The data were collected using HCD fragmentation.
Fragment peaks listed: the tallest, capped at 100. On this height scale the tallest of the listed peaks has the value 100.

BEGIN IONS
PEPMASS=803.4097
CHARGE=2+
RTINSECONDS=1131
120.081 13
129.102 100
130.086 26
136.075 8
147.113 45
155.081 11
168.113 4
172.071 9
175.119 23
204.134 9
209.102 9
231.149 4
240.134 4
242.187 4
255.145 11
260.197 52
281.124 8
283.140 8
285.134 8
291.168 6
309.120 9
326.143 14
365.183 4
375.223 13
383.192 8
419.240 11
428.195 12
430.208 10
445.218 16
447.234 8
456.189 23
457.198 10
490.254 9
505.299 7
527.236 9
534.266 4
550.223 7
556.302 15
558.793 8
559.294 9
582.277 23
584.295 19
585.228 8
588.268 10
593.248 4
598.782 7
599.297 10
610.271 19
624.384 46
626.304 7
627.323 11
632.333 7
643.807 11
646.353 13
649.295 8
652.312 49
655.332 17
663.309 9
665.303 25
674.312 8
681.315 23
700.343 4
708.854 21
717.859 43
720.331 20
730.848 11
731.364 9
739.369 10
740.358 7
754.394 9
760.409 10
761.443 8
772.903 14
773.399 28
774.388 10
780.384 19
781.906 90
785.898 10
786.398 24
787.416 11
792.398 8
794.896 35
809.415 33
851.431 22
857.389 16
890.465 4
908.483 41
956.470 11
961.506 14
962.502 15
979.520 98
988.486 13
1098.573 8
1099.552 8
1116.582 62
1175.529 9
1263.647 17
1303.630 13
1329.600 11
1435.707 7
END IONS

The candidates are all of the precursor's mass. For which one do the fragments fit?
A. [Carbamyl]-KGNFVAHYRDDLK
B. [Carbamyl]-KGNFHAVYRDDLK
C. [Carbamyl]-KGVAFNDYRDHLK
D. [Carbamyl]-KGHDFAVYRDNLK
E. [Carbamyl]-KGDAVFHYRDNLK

It's B: [Carbamyl]-KGNFHAVYRDDLK.

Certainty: 0.99
Ions assigned:
| m/z | ion |
|---|---|
| 147.11 | y1 |
| 260.20 | y2 |
| 375.22 | y3 |
| 490.25 | y4 |
| 646.35 | y5 |
| 809.42 | y6 |
| 908.48 | y7 |
| 979.52 | y8 |
| 1263.65 | y10 |
| 632.33 | y10(2+) |
| 717.86 | y12(2+) |
| 1116.58 | b9 |
| 558.79 | b9(2+) |
| 129.10 | y1-H2O |
| 130.09 | y1-NH3 |
| 242.19 | y2-H2O |
| 890.47 | y7-H2O |
| 961.51 | y8-H2O |
| 962.50 | y8-NH3 |
| 708.85 | y12-H2O(2+) |
| 326.14 | b3-NH3 |
| 610.27 | b5-NH3 |
| 681.32 | b6-NH3 |
| 780.38 | b7-NH3 |
| 1099.55 | b9-NH3 |
| 1329.60 | b11-NH3 |
| 665.30 | b11-NH3(2+) |
| 794.90 | p-NH3(2+) |
| 172.07 | internal GN |
| 209.10 | internal HA |
| 285.13 | internal FH |
| 419.24 | internal VYR |
| 534.27 | internal VYRD |
| 550.22 | internal YRDD |
| 120.08 | Imm-F |
| 136.08 | Imm-Y |
| 559.29 | b9(2+) M+1 |